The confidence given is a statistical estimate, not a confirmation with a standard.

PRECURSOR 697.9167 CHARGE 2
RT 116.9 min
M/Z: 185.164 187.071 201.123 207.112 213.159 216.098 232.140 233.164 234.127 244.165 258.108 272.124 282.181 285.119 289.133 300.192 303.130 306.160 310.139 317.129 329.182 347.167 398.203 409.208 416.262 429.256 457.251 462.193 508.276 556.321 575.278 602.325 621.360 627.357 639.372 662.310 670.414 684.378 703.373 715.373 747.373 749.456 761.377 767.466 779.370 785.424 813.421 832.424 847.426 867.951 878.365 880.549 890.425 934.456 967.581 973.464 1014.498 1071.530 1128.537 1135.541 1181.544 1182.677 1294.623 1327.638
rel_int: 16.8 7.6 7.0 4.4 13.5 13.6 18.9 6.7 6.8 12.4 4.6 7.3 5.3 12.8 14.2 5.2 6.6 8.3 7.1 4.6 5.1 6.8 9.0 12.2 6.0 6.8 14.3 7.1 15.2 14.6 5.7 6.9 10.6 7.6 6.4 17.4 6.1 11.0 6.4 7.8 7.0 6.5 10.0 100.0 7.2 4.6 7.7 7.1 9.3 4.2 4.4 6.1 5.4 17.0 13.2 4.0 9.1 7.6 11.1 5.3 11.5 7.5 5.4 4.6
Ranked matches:
1. VLSQSIPPDVVLK: 99%
Calculated mass: 1393.8181 Da
Bonds covered: 6 of 12
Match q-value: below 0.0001
Organism: Chlorobaculum tepidum
Explained peaks:
y7 767.466
a2 185.164
int(PPDVV) 508.276
b2 213.159
y9 967.581
int(SQS-H2O) 285.119
int(PPDV) 409.208
int(PPDVVL) 621.360
y11 1182.677
int(PPD) 310.139
int(SQS) 303.130
y7-H2O 749.456
y12-H2O^2+ 639.372
y8 880.549
y6 670.414
b3-H2O 282.181
b3 300.192
int(LSQ) 329.182
Probable second peptide in the scan: RSNVVAGESGGITQHIGAYEVSLDDGR [z=4] - y2 232.140, y3 347.167, b4 457.251, y4 462.193, b5 556.321, y5 575.278, b6 627.357, y6 662.310, b7 684.378, y7 761.377, b8 813.421, y8 890.425, b11 1014.498, y11 1181.544, y12 1294.623

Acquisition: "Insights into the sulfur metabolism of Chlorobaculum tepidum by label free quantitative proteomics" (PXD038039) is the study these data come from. The sample was taken from Chlorobaculum tepidum TLS. The sample: material: whole cell lysate; time: 20 hours post incubation. The digest was prepared with trypsin. Fragmentation technique: HCD.